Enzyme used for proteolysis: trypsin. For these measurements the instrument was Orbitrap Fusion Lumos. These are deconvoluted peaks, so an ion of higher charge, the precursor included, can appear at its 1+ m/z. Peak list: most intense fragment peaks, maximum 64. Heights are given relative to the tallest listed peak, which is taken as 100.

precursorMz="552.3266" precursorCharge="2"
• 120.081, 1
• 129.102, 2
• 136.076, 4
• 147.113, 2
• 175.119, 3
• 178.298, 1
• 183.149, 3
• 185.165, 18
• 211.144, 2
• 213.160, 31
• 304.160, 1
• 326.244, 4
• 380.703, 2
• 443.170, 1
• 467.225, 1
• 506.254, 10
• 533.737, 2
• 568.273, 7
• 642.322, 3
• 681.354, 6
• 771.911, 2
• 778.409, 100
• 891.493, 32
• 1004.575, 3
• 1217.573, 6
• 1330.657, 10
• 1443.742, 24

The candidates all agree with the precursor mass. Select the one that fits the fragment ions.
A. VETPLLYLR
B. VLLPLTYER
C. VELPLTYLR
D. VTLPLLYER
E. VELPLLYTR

VLLPLTYER (B). Matched b and y ion counts: 2 for A, 10 for B, 2 for C, 4 for D and 2 for E.

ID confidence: firm
What each peak is: 175.119 y1 | 304.160 y2 | 467.225 y3 | 568.273 y4 | 681.354 y5 | 778.409 y6 | 891.493 y7 | 1004.575 y8 | 213.160 b2 | 326.244 b3 | 380.703 y6-H2O++ | 185.165 a2 | 183.149 int LP-CO | 211.144 int LP | 136.076 imm Y